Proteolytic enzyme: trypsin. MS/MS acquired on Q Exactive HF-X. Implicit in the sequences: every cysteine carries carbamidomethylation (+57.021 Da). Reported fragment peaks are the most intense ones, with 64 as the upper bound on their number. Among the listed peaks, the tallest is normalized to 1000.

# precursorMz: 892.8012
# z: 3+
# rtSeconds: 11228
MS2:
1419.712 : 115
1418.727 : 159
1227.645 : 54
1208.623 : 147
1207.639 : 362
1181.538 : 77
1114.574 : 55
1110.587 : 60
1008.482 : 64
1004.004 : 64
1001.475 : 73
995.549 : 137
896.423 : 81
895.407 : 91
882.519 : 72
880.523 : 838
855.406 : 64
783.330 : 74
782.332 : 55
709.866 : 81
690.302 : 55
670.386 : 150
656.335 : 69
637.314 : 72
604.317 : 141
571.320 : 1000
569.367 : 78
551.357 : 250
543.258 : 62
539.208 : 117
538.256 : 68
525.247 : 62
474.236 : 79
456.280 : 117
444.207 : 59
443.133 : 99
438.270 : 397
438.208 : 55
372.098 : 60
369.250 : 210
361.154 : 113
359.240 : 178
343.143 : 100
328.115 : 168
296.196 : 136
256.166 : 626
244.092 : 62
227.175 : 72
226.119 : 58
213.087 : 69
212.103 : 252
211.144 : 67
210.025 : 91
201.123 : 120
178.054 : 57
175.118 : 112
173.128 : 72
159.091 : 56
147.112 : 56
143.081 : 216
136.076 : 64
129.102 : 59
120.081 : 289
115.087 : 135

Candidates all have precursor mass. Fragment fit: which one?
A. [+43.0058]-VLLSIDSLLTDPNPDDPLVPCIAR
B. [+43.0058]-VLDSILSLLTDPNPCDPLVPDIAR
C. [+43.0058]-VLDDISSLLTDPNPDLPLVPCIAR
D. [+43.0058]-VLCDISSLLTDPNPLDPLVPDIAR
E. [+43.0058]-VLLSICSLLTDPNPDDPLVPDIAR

The peptide is [+43.0058]-VLLSICSLLTDPNPDDPLVPDIAR (E). Matched b and y ions by option: 7 for A, 8 for B, 4 for C, 8 for D and 16 for E.

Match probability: 0.90
Labelled peaks: 115.087 a1 | 143.081 b1 | 173.128 LS-CO internal | 175.118 y1 | 201.123 LS internal | 211.144 PL internal | 212.103 PN internal | 213.087 DP internal | 227.175 LL internal | 256.166 b2 | 328.115 PDD internal | 343.143 SIC-H2O internal | 359.240 y3 | 361.154 SIC internal | 369.250 b3 | 438.270 b4-H2O | 456.280 b4 | 474.236 LSIC internal | 539.208 PNPDD internal | 551.357 b5-H2O | 569.367 b5 | 571.320 y5 | 604.317 y11++ | 670.386 y6 | 709.866 y13++ | 880.523 y8 | 995.549 y9 | 1110.587 y10 | 1207.639 y11 | 1418.727 y13